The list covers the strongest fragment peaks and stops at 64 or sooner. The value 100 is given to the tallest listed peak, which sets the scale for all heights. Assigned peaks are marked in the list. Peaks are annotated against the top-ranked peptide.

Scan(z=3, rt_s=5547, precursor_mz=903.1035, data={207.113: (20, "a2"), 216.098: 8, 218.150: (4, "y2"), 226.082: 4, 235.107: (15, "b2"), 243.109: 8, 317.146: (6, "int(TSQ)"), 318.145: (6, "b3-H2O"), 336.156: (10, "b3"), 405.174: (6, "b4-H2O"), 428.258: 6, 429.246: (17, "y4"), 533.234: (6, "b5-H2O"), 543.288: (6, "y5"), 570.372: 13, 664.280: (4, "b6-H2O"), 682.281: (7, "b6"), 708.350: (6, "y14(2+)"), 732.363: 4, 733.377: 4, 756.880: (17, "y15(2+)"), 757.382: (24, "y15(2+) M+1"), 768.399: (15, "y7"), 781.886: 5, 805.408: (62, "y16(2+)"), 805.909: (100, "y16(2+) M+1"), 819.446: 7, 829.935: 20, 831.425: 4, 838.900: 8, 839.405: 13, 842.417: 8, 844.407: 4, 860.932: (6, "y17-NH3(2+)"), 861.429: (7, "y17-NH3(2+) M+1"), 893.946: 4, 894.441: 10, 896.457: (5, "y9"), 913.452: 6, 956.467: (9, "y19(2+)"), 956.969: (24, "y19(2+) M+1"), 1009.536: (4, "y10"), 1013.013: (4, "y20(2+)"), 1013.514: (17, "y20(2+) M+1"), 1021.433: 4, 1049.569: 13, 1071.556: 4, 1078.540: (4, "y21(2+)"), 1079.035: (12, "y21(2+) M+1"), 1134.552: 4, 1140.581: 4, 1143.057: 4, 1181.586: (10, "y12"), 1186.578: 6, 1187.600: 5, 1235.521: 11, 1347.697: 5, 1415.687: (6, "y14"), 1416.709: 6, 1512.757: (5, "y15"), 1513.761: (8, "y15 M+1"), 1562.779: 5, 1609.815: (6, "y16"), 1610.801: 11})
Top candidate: SFTSQMLSSQPPPHGDLGAPQNPNAK selected as M+1
Reliability: 0.70
Competing matches: SFTSQMLSSQ[Deamidated]PPPHGDLGAPQNPNAK, probability 0.20
Deamidation and a 13C precursor both add about 1 Da.
Measured neutral mass: 2706.289 Da (M+1 peak)

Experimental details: Species in the dataset: Homo sapiens and Mus musculus. Cleavage enzyme: trypsin. Measurements were performed with Q Exactive as the instrument.